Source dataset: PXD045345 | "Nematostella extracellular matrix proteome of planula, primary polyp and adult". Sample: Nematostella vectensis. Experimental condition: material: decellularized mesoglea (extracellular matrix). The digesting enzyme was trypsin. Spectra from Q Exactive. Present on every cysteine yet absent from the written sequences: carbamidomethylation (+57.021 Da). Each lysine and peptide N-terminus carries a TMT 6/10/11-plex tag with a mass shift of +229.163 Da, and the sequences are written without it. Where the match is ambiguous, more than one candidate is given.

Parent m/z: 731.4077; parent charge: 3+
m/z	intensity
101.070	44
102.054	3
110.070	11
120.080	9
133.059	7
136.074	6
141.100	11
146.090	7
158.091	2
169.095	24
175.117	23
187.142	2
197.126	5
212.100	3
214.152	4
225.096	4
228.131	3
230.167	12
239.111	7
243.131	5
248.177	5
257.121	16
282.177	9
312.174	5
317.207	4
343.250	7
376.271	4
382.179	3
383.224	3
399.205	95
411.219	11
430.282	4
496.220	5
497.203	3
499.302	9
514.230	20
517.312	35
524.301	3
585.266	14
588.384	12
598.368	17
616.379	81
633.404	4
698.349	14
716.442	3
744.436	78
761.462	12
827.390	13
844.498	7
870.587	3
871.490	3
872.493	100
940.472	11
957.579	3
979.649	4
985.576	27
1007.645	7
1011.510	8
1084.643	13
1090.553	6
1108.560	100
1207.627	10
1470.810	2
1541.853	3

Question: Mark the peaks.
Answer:
b6: 872.493
y10: 1108.560
y3: 399.205
b4: 616.379
b5: 744.436
imm. Q: 101.070
b3: 517.312
b7: 985.576
internal PA: 169.095
y1: 175.117
y4: 514.230
b4-18: 598.368
internal QQ: 257.121
y6: 698.349
y5: 585.266
y7: 827.390
b8: 1084.643
cleaved tag: 230.167
a4: 588.384
y8: 940.472
imm. H: 110.070
internal PALE: 411.219
internal PA-28: 141.100
y11: 1207.627
b3-18: 499.302
internal PAL: 282.177
y9: 1011.510
a6: 844.498
b1: 343.250
y10-18: 1090.553
internal VP: 197.126
internal LE: 243.131
y2: 312.174
y4-18: 496.220
b2: 430.282
internal SH: 225.096
y4-17: 497.203
a7: 957.579
y3-17: 382.179
internal PALEL: 524.301
internal VQ: 228.131
a5: 716.442
imm. E: 102.054
y1-17: 158.091

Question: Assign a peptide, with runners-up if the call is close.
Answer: ISSVQQIVPALELAN(deam)SHR
Match confidence: 0.99

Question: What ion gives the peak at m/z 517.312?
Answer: m/z 517.312 = b3; the first 3 residues (ISS), charge 1+.